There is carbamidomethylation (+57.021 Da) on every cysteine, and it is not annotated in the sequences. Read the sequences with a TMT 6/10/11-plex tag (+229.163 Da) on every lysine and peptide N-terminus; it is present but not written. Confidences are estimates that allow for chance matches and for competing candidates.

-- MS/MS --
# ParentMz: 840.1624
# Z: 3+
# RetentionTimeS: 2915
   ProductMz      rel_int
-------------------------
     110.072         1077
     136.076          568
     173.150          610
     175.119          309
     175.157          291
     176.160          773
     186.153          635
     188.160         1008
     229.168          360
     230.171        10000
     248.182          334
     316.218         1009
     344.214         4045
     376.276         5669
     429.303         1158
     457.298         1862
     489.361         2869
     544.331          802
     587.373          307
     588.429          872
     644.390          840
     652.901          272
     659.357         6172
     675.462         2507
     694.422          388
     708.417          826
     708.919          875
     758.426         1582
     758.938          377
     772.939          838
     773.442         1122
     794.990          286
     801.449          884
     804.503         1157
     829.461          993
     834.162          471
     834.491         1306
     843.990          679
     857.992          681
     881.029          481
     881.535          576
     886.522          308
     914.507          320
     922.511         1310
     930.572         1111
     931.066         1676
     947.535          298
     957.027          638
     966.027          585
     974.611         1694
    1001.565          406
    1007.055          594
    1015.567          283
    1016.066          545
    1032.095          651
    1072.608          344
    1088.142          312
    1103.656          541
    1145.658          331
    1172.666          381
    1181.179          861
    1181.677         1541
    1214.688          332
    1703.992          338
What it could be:
  NLSDVATKQEGLESVLK - 99%
Mods: only the fixed ones; Molecular formula: C102[13C]12H195N24[15N]3O35; Calculated mass: 2517.4623 Da; Mass error: +1.2 ppm; Share of listed intensity explained: 82%; Bonds covered: 16 of 16; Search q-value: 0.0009; Source protein: Junction plakoglobin (Jup, Q02257); Position in protein: 378-394; Species: Mus musculus; Measured neutral mass: 2517.465 Da; Order not shown by the fragments: none
Peak assignments: 230.171: whole tag, 316.218: a1, 344.214: b1, 376.276: y1, 429.303: a2, 457.298: b2, 489.361: y2, 544.331: b3, 587.373: internal TKQ, 588.429: y3, 644.390: b8 2+, 659.357: b4, 675.462: y4, 708.417: b9 2+, 708.919: b9 2+ 13C, 758.426: b5, 772.939: b10 2+, 773.442: b10 2+ 13C, 794.990: y10 2+, 801.449: b11 2+, 804.503: y5, 829.461: b6, 834.162: precursor-H2O 3+, 834.491: precursor-NH3 3+, 857.992: b12 2+, 881.029: y12 2+, 881.535: y12 2+ 13C, 922.511: b13 2+, 930.572: y13 2+, 931.066: y13 2+ 13C, 957.027: b14-H2O 2+, 966.027: b14 2+, 974.611: y7, 1007.055: b15-NH3 2+, 1015.567: b15 2+, 1016.066: b15 2+ 13C, 1088.142: y16 2+, 1103.656: y8, 1214.688: y9-NH3

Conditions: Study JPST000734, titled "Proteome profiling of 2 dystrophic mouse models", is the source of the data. Sample origin: Mus musculus. Conditions of this sample: strain: C57BL/6 background; material: tibialis anterior muscle; health: mixed: healthy and Duchenne muscular dystrophy models; time: 80 weeks of age; multiplexed genotypes: wild type, mdx, mdx52 (3 mice each); fraction: IEF fraction 62. Protease: trypsin. MS instrument: Q Exactive | fragmentation: HCD.